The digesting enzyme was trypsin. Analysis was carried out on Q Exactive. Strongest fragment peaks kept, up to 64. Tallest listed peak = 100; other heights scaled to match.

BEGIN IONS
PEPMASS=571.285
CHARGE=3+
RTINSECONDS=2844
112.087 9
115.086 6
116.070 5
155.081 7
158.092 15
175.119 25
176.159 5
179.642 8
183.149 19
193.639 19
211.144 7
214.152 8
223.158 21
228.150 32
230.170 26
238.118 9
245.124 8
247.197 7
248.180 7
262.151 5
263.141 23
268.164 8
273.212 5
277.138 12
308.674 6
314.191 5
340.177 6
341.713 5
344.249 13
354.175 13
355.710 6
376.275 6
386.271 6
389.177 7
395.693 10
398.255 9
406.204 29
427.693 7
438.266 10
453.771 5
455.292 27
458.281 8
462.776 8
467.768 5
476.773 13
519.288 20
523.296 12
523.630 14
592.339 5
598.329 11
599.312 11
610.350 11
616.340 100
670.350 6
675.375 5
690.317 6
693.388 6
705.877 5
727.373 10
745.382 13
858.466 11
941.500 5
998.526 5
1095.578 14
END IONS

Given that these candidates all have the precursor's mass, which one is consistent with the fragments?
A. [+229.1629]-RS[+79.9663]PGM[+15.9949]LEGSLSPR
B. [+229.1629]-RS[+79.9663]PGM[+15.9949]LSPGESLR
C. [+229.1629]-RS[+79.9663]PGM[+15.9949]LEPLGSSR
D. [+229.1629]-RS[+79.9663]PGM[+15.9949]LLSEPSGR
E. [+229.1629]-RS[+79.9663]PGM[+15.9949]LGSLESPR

The answer is C.

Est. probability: 99%
Assignments: y1 (175.119); y2 (262.151); y4 (406.204); y5 (519.288); y6 (616.340); y6²⁺ (308.674); y7 (745.382); y8 (858.466); b1 (386.271); b1²⁺ (193.639); b2²⁺ (277.138); b4²⁺ (354.175); b5²⁺ (427.693); y1-NH3 (158.092); y2-NH3 (245.124); y4-NH3 (389.177); y6-H2O (598.329); y6-NH3 (599.312); y7-H2O (727.373); y9-CH4SO (941.500); b2-H3PO4 (455.292); b2-H3PO4²⁺ (228.150); b4-NH3 (690.317); b7-H3PO4 (998.526); b8-H3PO4 (1095.578); PG internal (155.081); PL-CO internal (183.149); PL internal (211.144); PLG internal (268.164); immonium R-NH3 (112.087); cleaved tag (230.170)